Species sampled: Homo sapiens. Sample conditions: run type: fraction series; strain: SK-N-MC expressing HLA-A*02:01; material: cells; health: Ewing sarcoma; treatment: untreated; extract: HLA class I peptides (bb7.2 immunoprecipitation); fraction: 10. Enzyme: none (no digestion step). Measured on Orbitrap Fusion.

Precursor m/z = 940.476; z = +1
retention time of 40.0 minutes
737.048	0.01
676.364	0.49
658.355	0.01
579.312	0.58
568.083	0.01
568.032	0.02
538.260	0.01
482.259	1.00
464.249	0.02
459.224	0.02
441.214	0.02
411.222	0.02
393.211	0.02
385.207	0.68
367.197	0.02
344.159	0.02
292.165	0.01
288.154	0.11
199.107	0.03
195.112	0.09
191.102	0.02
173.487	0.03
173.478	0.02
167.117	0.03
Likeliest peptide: YTPPPPPTA
Posterior probability: 99%
Next best: -
Modifications: none; Calculated monoisotopic mass: 939.4702 Da; Species: Homo sapiens; Order not shown by the fragments: Y1-T2, T8-A9
Interpreted peaks: 482.259 y5, 385.207 y4, 579.312 y6, 676.364 y7, 288.154 y3, 195.112 int PP, 167.117 int PP-CO, 199.107 int TP, 464.249 y5-H2O, 393.211 int TPPP, 459.224 b4, 441.214 b4-H2O, 191.102 y2, 367.197 y4-H2O, 538.260 b5-H2O, 292.165 int PPP, 658.355 y7-H2O